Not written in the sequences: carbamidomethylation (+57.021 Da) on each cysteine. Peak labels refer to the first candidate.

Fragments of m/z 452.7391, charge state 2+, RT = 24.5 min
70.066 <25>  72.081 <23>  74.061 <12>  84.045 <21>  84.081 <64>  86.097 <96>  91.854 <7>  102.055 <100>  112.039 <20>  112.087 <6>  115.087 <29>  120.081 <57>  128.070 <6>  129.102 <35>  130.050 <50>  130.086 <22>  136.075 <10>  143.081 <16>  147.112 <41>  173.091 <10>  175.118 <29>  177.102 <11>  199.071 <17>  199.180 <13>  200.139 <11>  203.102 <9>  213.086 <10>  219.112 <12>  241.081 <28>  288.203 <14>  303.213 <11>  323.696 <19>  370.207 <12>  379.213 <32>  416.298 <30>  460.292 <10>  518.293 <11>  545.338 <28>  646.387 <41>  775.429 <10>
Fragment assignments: 147.112 -> y1 +K, 303.213 -> y2 +R, 416.298 -> y3 +L, 545.338 -> y4 +E, 646.387 -> y5 +T, 323.696 -> y5^2+, 775.429 -> y6 +E, 130.050 -> b1 +(+42.01)-S, 129.102 -> y1-18, 130.086 -> y1-17, 379.213 -> y6-18^2+, 241.081 -> b2-18, 102.055 -> a1, 74.061 -> imm T, 84.045 -> imm E-18, 84.081 -> imm K-17, 86.097 -> imm L/I, 112.087 -> imm R-17
Interpretation: (+42.01)-SETELRK (0.90); or EETERLK (0.10)
The fragments do not clearly separate these candidates.
Elemental formula: C37H65N11O15 | Calculated monoisotopic mass: 903.4662 Da | Mass error: -2.8 ppm | Matched intensity: 64% | Backbone bonds with an ion: 6 of 6 | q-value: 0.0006 | Species: Saccharomyces cerevisiae | Neutral mass: 903.464 Da

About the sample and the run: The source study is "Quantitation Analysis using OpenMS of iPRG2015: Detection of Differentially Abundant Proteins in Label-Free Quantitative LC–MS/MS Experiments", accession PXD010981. The sample was sourced from Saccharomyces cerevisiae. Sample conditions: strain: S288c (ATCC 204508); material: tryptic digest of whole cells with spiked-in protein digests; spike-in mixture: sample 1. Enzyme: trypsin. The mass spectrometer used was Q Exactive, with HCD as the fragmentation method.